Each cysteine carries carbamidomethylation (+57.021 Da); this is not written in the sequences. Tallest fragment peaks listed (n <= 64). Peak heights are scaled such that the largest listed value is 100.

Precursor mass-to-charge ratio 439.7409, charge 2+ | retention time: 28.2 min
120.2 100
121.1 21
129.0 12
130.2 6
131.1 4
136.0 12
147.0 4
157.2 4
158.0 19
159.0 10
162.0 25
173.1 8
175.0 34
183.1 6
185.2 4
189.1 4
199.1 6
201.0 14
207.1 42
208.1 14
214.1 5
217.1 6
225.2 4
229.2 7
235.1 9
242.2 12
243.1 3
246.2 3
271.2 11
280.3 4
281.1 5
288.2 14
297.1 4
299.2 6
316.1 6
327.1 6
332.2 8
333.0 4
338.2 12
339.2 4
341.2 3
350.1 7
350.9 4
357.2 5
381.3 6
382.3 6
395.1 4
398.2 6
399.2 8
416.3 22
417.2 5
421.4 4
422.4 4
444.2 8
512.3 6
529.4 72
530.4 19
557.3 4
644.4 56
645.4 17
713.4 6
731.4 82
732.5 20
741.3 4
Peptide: FSDIQLR
How sure: 99%
Modified residues: none; Formula: C39H63N11O12; Monoisotopic mass: 877.4658 Da; Backbone bonds with an ion: 6 of 6; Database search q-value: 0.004; Measured neutral mass: 877.467 Da; Stretches of unproven order: none
Annotation:
| m/z | ion |
|---|---|
| 175.0 | y1 |
| 288.2 | y2 |
| 416.3 | y3 |
| 529.4 | y4 |
| 644.4 | y5 |
| 731.4 | y6 |
| 235.1 | b2 |
| 350.1 | b3 |
| 157.2 | y1-18 |
| 271.2 | y2-17 |
| 399.2 | y3-17 |
| 713.4 | y6-18 |
| 217.1 | b2-18 |
| 332.2 | b3-18 |
| 207.1 | a2 |
| 417.2 | y3 M+1 |
| 530.4 | y4 M+1 |
| 645.4 | y5 M+1 |
| 732.5 | y6 M+1 |

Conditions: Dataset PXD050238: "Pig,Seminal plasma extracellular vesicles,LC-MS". Species: Sus scrofa domesticus. Sample conditions: strain: Yorkshire; material: seminal plasma extracellular vesicles; extract: ultracentrifugation-isolated vesicles, urea lysis, FASP trypsin digest. The sample was digested using trypsin. The instrument in this experiment was Orbitrap Fusion; ions were fragmented by HCD. Fragments were measured at unit resolution, so match them within 0.5 m/z.